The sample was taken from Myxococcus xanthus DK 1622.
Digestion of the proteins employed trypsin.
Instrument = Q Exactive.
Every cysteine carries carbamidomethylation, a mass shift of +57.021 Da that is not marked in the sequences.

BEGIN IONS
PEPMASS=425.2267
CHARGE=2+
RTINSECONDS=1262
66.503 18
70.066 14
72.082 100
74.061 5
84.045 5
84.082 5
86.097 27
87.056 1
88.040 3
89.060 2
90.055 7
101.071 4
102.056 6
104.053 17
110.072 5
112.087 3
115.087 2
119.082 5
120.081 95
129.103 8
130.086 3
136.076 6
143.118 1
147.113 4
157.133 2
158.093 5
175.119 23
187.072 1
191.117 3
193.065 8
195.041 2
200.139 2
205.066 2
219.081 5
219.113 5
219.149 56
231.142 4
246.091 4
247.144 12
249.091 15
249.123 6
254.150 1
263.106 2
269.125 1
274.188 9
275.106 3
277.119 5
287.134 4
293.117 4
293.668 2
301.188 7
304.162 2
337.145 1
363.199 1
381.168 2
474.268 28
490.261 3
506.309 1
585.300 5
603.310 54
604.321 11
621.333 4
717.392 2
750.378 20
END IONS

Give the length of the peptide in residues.
It contains 7 residues.

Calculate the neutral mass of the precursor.
848.439 Da, from (m/z − 1.00728) × 2.

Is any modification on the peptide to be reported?
Nope.

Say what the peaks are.
immonium V at 72.082; immonium E-H2O at 84.045; immonium L/I at 86.097; immonium E at 102.056; immonium R-NH3 at 112.087; immonium F at 120.081; y1-NH3 at 158.093; y1 at 175.119; EG internal at 187.072; a2 at 219.149; b2 at 247.144; FE-CO internal at 249.123; FE internal at 277.119; y2-NH3 at 287.134; y2 at 304.162; y4 at 474.268; y5-H2O at 585.300; y5 at 603.310; y6 at 750.378

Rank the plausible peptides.
1) VFEGIER - 0.98

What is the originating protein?
Iron-sulfur cluster binding protein (MXAN_0286, Q1DFK7), residues 408 to 414.